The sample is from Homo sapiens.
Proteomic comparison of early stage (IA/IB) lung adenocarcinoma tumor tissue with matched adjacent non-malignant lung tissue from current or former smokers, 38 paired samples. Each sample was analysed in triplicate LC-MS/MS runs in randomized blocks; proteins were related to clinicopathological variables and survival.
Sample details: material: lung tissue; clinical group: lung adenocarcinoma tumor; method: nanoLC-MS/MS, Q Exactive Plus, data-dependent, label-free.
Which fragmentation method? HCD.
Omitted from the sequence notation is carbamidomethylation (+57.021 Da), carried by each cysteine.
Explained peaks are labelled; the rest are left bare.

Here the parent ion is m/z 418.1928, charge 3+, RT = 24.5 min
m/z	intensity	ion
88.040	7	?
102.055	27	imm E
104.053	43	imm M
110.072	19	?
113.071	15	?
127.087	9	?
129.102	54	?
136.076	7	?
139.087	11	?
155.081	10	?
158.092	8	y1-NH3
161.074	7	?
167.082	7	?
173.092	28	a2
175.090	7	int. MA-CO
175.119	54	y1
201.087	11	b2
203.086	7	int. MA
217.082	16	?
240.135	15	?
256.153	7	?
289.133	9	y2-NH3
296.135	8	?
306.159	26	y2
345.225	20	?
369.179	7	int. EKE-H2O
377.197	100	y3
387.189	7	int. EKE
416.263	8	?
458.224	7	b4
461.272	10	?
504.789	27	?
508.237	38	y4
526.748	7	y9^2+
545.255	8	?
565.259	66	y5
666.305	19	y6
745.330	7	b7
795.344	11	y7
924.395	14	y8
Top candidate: AEKEETGMAMR (prob. 0.99)
Modified residues: none; Elemental formula: C49H85N15O19S2; Explained intensity: 65%; Precursor neutral mass: 1251.557 Da; Order taken from the database: A1-E2